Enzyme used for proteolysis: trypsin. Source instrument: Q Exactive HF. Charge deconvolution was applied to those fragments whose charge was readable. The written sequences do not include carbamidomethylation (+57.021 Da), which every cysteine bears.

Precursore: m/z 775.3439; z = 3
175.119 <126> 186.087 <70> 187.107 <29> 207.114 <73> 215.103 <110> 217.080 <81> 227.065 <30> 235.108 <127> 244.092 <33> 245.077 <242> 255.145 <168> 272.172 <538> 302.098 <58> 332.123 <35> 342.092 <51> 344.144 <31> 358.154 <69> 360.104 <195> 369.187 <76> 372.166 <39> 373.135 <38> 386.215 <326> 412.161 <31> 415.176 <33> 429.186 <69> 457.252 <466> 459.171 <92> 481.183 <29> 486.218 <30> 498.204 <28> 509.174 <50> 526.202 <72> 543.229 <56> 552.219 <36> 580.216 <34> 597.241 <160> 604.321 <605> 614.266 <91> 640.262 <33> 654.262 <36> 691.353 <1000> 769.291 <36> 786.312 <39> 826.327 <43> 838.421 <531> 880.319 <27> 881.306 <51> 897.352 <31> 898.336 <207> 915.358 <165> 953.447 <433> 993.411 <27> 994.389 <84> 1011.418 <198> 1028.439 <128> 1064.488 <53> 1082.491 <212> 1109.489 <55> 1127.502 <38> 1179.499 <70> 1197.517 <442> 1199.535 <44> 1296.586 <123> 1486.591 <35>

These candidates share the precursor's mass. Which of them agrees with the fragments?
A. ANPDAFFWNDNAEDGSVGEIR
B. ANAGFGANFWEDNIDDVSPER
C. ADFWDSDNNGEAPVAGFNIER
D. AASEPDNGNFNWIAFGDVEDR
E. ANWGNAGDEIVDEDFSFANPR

Answer: E, ANWGNAGDEIVDEDFSFANPR.

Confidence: 99%
Fragment ions:
| m/z | ion |
|---|---|
| 175.119 | y1+ +R |
| 272.172 | y2+ +P |
| 386.215 | y3+ +N |
| 457.252 | y4+ +A |
| 604.321 | y5+ +F |
| 691.353 | y6+ +S |
| 838.421 | y7+ +F |
| 953.447 | y8+ +D |
| 1082.491 | y9+ +E |
| 1197.517 | y10+ +D |
| 1296.586 | y11+ +V |
| 186.087 | b2+ +AN |
| 372.166 | b3+ +W |
| 429.186 | b4+ +G |
| 543.229 | b5+ +N |
| 614.266 | b6+ +A |
| 786.312 | b8+ +GD |
| 915.358 | b9+ +E |
| 1028.439 | b10+ +I |
| 1127.502 | b11+ +V |
| 255.145 | y2-NH3+ |
| 369.187 | y3-NH3+ |
| 1064.488 | y9-H2O+ |
| 1179.499 | y10-H2O+ |
| 412.161 | b4-NH3+ |
| 526.202 | b5-NH3+ |
| 597.241 | b6-NH3+ |
| 654.262 | b7-NH3+ |
| 769.291 | b8-NH3+ |
| 897.352 | b9-H2O+ |
| 898.336 | b9-NH3+ |
| 1011.418 | b10-NH3+ |
| 187.107 | internal VD-CO |
| 207.114 | internal FS-CO |
| 215.103 | internal VD |
| 217.080 | internal DE-CO |
| 227.065 | internal DE-H2O |
| 235.108 | internal FS |
| 244.092 | internal AGD |
| 245.077 | internal DE |
| 302.098 | internal GDE |
| 342.092 | internal DED-H2O |
| 344.144 | internal VDE |
| 358.154 | internal NWG |
| 360.104 | internal DED |
| 373.135 | internal AGDE |
| 459.171 | internal VDED |